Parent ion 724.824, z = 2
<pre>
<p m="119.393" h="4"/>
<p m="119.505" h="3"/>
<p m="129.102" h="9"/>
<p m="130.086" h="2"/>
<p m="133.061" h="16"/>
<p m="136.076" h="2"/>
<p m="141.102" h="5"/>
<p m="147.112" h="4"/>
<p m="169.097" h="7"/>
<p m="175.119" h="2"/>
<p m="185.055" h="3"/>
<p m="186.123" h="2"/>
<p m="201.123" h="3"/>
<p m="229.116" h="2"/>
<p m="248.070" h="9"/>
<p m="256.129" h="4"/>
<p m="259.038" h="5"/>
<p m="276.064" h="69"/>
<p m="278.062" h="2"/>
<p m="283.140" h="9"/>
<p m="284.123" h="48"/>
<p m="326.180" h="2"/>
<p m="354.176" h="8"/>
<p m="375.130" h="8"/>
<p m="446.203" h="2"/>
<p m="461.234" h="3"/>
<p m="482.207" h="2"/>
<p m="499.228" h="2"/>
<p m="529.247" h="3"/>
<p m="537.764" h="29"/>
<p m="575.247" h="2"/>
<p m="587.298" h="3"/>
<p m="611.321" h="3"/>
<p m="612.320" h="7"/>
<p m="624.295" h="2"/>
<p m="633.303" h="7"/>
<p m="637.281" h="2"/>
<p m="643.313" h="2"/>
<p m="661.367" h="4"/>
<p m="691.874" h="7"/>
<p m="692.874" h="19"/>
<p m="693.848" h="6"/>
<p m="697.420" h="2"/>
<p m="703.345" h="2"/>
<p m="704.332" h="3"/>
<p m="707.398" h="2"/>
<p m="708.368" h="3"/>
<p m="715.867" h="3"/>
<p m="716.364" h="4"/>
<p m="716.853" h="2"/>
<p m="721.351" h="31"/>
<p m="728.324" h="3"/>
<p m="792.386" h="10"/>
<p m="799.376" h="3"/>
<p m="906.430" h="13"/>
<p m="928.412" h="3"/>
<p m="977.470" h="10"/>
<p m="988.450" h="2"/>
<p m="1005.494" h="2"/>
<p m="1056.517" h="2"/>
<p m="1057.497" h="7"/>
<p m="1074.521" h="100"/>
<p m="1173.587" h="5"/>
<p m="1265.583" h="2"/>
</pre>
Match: DC[Carbamidomethyl]VPANAPYNAEK
Confidence in the match: 99%
Lower-ranked matches: nothing close
Modifications: carbamidomethylation on C2
Formula: C61H93N17O22S
Calculated mass: 1447.6402 Da
Matched intensity: 65%
Bond coverage: 9 of 12
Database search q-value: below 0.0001
Protein: YhcH/YjgK/YiaL family protein (DWX27_04640, A0A3E4L1E7)
Labelled peaks:
<pre>
<p m="119.393" h="4"/> unassigned
<p m="119.505" h="3"/> unassigned
<p m="129.102" h="9"/> y(1)-H2O
<p m="130.086" h="2"/> y(1)-NH3
<p m="133.061" h="16"/> unassigned
<p m="136.076" h="2"/> imm. Y
<p m="141.102" h="5"/> PA-CO internal
<p m="147.112" h="4"/> y(1)
<p m="169.097" h="7"/> PA internal
<p m="175.119" h="2"/> unassigned
<p m="185.055" h="3"/> unassigned
<p m="186.123" h="2"/> unassigned
<p m="201.123" h="3"/> unassigned
<p m="229.116" h="2"/> unassigned
<p m="248.070" h="9"/> a(2)
<p m="256.129" h="4"/> unassigned
<p m="259.038" h="5"/> unassigned
<p m="276.064" h="69"/> b(2)
<p m="278.062" h="2"/> unassigned
<p m="283.140" h="9"/> PAN internal
<p m="284.123" h="48"/> unassigned
<p m="326.180" h="2"/> unassigned
<p m="354.176" h="8"/> PANA internal
<p m="375.130" h="8"/> b(3)
<p m="446.203" h="2"/> NAPY internal
<p m="461.234" h="3"/> y(4)
<p m="482.207" h="2"/> unassigned
<p m="499.228" h="2"/> unassigned
<p m="529.247" h="3"/> y(10)-NH3 2+
<p m="537.764" h="29"/> y(10) 2+
<p m="575.247" h="2"/> PYNAE internal
<p m="587.298" h="3"/> y(11) 2+
<p m="611.321" h="3"/> unassigned
<p m="612.320" h="7"/> unassigned
<p m="624.295" h="2"/> y(5)
<p m="633.303" h="7"/> unassigned
<p m="637.281" h="2"/> unassigned
<p m="643.313" h="2"/> unassigned
<p m="661.367" h="4"/> unassigned
<p m="691.874" h="7"/> unassigned
<p m="692.874" h="19"/> unassigned
<p m="693.848" h="6"/> unassigned
<p m="697.420" h="2"/> unassigned
<p m="703.345" h="2"/> y(6)-H2O
<p m="704.332" h="3"/> unassigned
<p m="707.398" h="2"/> unassigned
<p m="708.368" h="3"/> unassigned
<p m="715.867" h="3"/> unassigned
<p m="716.364" h="4"/> unassigned
<p m="716.853" h="2"/> unassigned
<p m="721.351" h="31"/> y(6)
<p m="728.324" h="3"/> unassigned
<p m="792.386" h="10"/> y(7)
<p m="799.376" h="3"/> unassigned
<p m="906.430" h="13"/> y(8)
<p m="928.412" h="3"/> unassigned
<p m="977.470" h="10"/> y(9)
<p m="988.450" h="2"/> unassigned
<p m="1005.494" h="2"/> unassigned
<p m="1056.517" h="2"/> y(10)-H2O
<p m="1057.497" h="7"/> y(10)-NH3
<p m="1074.521" h="100"/> y(10)
<p m="1173.587" h="5"/> y(11)
<p m="1265.583" h="2"/> unassigned
</pre>

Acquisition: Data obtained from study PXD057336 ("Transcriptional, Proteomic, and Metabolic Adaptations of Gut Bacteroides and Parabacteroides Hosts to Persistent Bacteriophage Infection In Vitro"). Protein cleavage by trypsin. Recorded with HCD fragmentation (instrument: Orbitrap Exploris 480).